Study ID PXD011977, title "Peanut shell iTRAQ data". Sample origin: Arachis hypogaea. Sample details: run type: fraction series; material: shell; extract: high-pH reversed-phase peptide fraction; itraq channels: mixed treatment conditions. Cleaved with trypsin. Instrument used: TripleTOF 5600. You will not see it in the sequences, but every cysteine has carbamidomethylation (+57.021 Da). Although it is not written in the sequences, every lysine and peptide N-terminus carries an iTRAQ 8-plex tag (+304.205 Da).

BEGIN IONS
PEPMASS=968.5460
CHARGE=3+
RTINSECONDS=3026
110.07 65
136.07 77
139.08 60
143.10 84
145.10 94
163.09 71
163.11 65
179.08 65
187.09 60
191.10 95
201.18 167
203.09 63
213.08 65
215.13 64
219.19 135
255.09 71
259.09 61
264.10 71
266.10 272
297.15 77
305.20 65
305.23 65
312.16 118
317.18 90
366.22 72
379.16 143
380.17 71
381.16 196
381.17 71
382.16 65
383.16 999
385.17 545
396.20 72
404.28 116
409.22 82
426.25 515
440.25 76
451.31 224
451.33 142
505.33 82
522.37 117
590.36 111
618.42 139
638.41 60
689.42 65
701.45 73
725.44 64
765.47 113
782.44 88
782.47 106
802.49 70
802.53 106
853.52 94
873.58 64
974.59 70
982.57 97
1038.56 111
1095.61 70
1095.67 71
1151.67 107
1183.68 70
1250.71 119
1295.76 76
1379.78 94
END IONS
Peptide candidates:
  SILM[Oxidation]EGSLVETQSILEAGSVLPPGR (0.90)
Chemical formula: C119[13C]7H215N32[15N]O42S | Calculated mass: 2902.5628 Da | Precursor error: +18.4 ppm | Bond coverage: 12 of 24 | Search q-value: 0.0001 | Species: Arachis hypogaea | Observed mass: 2902.616 Da | Order not fixed by the main ion series: S1-I2, E5-S7, L8-V9, T11-Q12, S13-I14, L15-A17, V20-L21, P22-R25
What each peak is:
426.25,y4
638.41,y6
725.44,y7
782.44,y8
1095.61,y11
1295.76,y13
505.33,b2
618.42,b3
765.47,b4
1038.56,b7
1250.71,b9
1379.78,b10
409.22,y4-NH3